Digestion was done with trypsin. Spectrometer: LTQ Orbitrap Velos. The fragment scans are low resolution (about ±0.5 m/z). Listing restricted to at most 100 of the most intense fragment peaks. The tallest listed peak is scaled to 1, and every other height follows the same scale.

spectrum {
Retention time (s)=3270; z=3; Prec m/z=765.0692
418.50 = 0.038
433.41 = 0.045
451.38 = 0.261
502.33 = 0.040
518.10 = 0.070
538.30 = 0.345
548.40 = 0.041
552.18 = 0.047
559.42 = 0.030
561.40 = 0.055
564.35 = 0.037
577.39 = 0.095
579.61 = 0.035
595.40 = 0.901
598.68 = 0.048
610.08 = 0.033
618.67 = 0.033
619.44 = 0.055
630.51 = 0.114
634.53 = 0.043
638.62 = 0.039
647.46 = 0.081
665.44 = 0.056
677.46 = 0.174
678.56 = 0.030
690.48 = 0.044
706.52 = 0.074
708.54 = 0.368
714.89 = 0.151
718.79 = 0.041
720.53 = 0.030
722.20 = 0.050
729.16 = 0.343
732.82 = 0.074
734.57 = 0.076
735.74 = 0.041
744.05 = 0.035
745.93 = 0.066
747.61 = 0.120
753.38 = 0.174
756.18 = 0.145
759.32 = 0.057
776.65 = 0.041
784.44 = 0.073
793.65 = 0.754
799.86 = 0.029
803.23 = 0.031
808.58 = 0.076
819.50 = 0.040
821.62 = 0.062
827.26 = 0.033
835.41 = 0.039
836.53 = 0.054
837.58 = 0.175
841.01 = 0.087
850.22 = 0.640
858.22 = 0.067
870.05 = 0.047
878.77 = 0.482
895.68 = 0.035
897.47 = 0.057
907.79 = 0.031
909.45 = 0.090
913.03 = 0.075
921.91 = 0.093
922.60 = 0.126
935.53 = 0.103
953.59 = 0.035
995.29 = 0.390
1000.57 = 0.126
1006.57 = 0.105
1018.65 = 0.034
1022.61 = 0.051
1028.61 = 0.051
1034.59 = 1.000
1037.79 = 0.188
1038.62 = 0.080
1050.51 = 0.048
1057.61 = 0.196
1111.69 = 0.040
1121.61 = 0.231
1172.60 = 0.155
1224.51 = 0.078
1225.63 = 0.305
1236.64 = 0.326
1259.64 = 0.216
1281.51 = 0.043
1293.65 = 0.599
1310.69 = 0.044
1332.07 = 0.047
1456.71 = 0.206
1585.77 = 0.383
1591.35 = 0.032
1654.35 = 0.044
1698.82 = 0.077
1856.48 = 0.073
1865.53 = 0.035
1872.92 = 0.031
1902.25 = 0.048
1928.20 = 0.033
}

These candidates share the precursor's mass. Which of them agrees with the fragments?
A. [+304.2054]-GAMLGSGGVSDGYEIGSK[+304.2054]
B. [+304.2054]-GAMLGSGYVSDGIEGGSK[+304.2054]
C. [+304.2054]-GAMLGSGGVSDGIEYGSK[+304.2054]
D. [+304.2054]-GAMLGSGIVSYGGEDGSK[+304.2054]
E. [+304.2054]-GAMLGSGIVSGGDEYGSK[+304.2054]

The answer is A.

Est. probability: 99%
Ion assignments:
1034.59: b9
595.40: y3
793.65: b14 2+
850.22: b15 2+
1293.65: b12
878.77: b16 2+
1585.77: b14
708.54: y4 or y11 2+
538.30: y2
729.16: b13 2+
1236.64: b11
451.38: y1
1121.61: b10
1259.64: y9
1456.71: b13
1057.61: y7
837.58: y5
677.46: b4
1172.60: y8
1000.57: y6
630.51: y9 2+
1006.57: a9
935.53: b8
577.39: y3-H2O
921.91: b17 2+ or y16-H2O 2+
841.01: b15-H2O 2+
647.46: b12 2+
1698.82: b15
734.57: b5
913.03: b17-H2O 2+
784.44: b14-H2O 2+
821.62: b6
561.40: b10 2+
690.48: y4-H2O
735.74: b5 M+1
819.50: y5-H2O
564.35: b3
678.56: b4 M+1